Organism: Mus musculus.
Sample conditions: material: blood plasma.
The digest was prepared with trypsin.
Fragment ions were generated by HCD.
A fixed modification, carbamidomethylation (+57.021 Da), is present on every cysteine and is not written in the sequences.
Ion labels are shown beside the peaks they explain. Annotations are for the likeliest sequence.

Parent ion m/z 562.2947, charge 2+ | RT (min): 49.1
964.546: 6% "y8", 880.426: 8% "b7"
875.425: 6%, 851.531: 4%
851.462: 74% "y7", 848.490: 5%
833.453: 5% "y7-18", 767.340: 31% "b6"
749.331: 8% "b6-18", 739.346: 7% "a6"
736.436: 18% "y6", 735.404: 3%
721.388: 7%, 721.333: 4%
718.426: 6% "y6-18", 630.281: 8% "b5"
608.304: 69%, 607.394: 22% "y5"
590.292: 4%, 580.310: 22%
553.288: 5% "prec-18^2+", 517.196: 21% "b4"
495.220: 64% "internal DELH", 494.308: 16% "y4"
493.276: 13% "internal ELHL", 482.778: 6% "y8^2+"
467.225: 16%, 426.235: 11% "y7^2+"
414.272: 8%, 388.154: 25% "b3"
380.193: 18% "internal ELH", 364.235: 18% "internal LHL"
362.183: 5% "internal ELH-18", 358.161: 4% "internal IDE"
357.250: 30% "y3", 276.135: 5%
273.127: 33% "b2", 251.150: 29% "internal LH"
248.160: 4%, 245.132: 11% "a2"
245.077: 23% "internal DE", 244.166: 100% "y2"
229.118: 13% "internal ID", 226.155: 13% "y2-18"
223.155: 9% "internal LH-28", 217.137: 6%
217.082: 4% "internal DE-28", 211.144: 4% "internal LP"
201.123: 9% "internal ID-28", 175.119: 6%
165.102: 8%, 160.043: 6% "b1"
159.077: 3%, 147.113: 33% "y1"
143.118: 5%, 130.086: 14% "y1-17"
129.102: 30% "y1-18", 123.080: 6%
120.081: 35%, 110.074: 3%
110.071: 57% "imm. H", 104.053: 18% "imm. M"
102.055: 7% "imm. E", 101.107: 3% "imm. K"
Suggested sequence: [+27.9949]-MIDELHLPK
Assignment confidence: 0.85
Could also be: something unlisted - 0.15
Modified residues: formylation on the N-terminus
Chemical formula: C50H82N12O15S
Monoisotopic mass: 1122.5743 Da
Error: +0.5 ppm
Share of listed intensity explained: 79%
Backbone bonds with an ion: 8 of 8
Source protein: Serine protease inhibitor A3N (Serpina3n, Q91WP6)
Location: 305-313